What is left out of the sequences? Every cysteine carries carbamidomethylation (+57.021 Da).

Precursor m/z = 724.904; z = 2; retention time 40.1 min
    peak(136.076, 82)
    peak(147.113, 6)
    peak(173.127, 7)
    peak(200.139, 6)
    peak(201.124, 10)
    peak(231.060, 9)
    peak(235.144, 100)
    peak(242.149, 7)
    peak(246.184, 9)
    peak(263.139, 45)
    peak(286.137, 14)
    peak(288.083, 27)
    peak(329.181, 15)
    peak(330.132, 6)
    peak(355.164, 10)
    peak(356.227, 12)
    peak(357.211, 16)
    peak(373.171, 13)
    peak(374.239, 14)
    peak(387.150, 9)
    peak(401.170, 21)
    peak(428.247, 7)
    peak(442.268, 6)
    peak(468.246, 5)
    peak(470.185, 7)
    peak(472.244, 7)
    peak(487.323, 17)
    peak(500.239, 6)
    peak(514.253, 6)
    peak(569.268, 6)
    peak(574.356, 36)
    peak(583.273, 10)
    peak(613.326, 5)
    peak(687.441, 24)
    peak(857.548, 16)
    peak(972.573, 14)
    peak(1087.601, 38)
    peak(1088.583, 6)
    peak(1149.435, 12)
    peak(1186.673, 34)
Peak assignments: y(1) +K = 147.113, y(2) +V = 246.184, y(3) +Q = 374.239, y(4) +L = 487.323, y(5) +S = 574.356, y(6) +I = 687.441, y(8) +GL = 857.548, y(9) +D = 972.573, y(10) +D = 1087.601, y(11) +V = 1186.673, b(2) +VY = 263.139, y(3)-H2O = 356.227, y(3)-NH3 = 357.211, a(2) = 235.144, IS-CO internal = 173.127, IS internal = 201.124, DD internal = 231.060, LQ internal = 242.149, DDG internal = 288.083, SLQ internal = 329.181, VDD internal = 330.132, VDDG internal = 387.150, DDGL internal = 401.170, ISLQ internal = 442.268, immonium Y = 136.076
Best hit: VYVDDGLISLQVK, 99%
Modified residues: none; Molecular formula: C66H109N15O21; Calculated mass: 1447.7922 Da; Matched intensity: 83%; Backbone bonds with an ion: 10 of 12; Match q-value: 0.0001; Neutral mass: 1447.793 Da

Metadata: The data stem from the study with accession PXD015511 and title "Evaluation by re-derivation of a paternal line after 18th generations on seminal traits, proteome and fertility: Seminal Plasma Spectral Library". Sample species: Oryctolagus cuniculus. The sample: strain: paternal line R; material: seminal plasma; extract: 1D SDS-PAGE gel slices, in-gel trypsin digest. Digestion of the proteins employed trypsin. Acquisition was done on TripleTOF 5600.